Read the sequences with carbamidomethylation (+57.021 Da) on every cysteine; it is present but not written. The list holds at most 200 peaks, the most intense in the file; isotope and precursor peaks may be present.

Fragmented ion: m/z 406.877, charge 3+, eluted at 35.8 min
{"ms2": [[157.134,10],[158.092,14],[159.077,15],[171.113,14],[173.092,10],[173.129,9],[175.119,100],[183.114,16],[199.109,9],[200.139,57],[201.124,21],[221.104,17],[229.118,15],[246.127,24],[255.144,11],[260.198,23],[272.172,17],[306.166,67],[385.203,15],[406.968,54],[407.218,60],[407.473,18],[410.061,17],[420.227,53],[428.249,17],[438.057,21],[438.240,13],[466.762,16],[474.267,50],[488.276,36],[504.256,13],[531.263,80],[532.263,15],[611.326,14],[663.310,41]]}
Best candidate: AKIDQDQCIK
Probability: 99%
Intensity explained: 31% | Bonds covered: 5 of 9 | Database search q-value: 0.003 | Protein match: dihydrouracil dehydrogenase (NAD(+)) (SPO1777, Q5LSJ1) | Residues: 340-349 | Protein's organism: Ruegeria pomeroyi | Neutral mass: 1217.609 Da | Order not shown by the fragments: A1-K2, I3-D4, D6-Q7, I9-K10
Fragment assignments:
ion	m/z
y2	260.198
y3	420.227
y5	663.310
b2	200.139
b4	428.249
y4-NH3	531.263
b2-NH3	183.114
y4-NH3 13C	532.263

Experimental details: Organisms in this study: Alteromonas macleodii and Ruegeria pomeroyi DSS-3. Sample details: strain: DSS-3; material: cells; medium: acetate. Digestion: trypsin. The instrument used was Orbitrap Fusion.